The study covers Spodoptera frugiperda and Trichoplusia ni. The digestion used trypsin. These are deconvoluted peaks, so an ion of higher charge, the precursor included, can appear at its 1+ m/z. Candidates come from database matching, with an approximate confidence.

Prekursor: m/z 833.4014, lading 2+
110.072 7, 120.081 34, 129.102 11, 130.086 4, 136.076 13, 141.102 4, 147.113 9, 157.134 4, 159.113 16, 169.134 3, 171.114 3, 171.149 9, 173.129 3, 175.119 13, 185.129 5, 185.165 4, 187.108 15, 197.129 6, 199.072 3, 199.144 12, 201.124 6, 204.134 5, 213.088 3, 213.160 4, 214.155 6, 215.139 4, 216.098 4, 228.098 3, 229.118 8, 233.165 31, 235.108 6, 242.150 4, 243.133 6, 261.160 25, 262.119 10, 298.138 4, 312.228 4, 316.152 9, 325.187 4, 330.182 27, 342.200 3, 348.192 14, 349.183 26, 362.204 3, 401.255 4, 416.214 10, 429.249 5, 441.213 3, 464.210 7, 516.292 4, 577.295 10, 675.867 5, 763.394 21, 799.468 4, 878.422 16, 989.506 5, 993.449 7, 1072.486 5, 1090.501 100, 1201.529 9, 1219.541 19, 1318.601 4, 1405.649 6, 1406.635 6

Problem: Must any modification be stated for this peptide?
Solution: No, nothing to report.

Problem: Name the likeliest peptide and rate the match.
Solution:
1. LFSVEPDDSVLDSSR - high

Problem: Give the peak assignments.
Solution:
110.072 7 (?), 120.081 34 (imm F), 129.102 11 (?), 130.086 4 (?), 136.076 13 (?), 141.102 4 (?), 147.113 9 (?), 157.134 4 (?), 159.113 16 (SV-CO internal), 169.134 3 (?), 171.114 3 (?), 171.149 9 (?), 173.129 3 (?), 175.119 13 (y1), 185.129 5 (?), 185.165 4 (VL-CO internal), 187.108 15 (SV internal), 197.129 6 (?), 199.072 3 (?), 199.144 12 (?), 201.124 6 (VE-CO internal), 204.134 5 (?), 213.088 3 (PD internal), 213.160 4 (VL internal), 214.155 6 (?), 215.139 4 (?), 216.098 4 (?), 228.098 3 (?), 229.118 8 (VE internal), 233.165 31 (a2), 235.108 6 (FS internal), 242.150 4 (?), 243.133 6 (?), 261.160 25 (b2), 262.119 10 (?), 298.138 4 (SVE-H2O internal), 312.228 4 (?), 316.152 9 (SVE internal), 325.187 4 (?), 330.182 27 (b3-H2O), 342.200 3 (?), 348.192 14 (b3), 349.183 26 (y3), 362.204 3 (?), 401.255 4 (?), 416.214 10 (?), 429.249 5 (b4-H2O), 441.213 3 (?), 464.210 7 (y4), 516.292 4 (?), 577.295 10 (y5), 675.867 5 (?), 763.394 21 (y7), 799.468 4 (?), 878.422 16 (y8), 989.506 5 (?), 993.449 7 (y9), 1072.486 5 (y10-H2O), 1090.501 100 (y10), 1201.529 9 (y11-H2O), 1219.541 19 (y11), 1318.601 4 (y12), 1405.649 6 (y13), 1406.635 6 (?)

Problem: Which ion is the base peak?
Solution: m/z 1090.501: y10, the last 10 residues (PDDSVLDSSR), charge 1+.

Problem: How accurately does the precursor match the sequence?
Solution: The computed m/z is 833.4019; the error is therefore -0.7 ppm.